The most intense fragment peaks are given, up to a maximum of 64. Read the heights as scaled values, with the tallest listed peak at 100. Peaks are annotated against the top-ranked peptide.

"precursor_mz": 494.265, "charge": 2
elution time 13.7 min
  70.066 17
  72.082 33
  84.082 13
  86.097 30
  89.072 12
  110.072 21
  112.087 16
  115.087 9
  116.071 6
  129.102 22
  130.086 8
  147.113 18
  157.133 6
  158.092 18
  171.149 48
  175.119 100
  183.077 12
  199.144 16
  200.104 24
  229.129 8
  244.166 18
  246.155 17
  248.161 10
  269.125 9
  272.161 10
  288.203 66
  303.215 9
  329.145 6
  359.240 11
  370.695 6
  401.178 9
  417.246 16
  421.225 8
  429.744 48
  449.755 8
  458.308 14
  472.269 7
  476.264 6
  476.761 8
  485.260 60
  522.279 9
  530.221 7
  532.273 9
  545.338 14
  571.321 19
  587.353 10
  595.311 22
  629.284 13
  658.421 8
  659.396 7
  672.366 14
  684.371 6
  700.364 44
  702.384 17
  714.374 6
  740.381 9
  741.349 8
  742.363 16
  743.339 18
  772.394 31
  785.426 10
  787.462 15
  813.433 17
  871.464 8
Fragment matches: imm V = 72.082, imm L/I = 86.097, imm R-NH3 = 112.087, y_1-NH3 = 158.092, y_1 = 175.119, y_2-NH3 = 229.129, y_2 = 246.155, b_2-NH3 = 269.125, y_3 = 359.240, b_3 = 401.178, y_7-NH3 2+ = 421.225, y_7 2+ = 429.744, y_4 = 458.308, precursor-H2O 2+ = 485.260, b_4 = 530.221, y_5 = 587.353, b_5 = 629.284, y_6-H2O = 684.371, y_6 = 702.384, a_6 = 714.374, b_6 = 742.363
Rank 1: ERDEVLAR, probability 99%
Modifications: none; Monoisotopic mass: 986.5145 Da; Matched intensity: 41%; Bonds covered: 7 of 7; From protein: Positive regulator of sigma-B (FRAAL1275, Q0RR85); Residues: 18-25; Organism: Frankia alni
Apparently also in the isolation window: AQEILEKR (2+), giving b_2 = 200.104, y_2 = 303.215, b_3 = 329.145, y_4 = 545.338, y_5 = 658.421, y_6 = 787.462

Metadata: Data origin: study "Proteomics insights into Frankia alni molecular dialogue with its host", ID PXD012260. The sample was sourced from Frankia alni ACN14a. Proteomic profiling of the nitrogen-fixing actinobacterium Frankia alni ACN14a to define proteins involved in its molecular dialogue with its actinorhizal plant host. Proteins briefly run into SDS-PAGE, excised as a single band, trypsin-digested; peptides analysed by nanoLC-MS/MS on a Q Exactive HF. Sample conditions: strain: ACN14a. Peptides were produced with trypsin as the protease.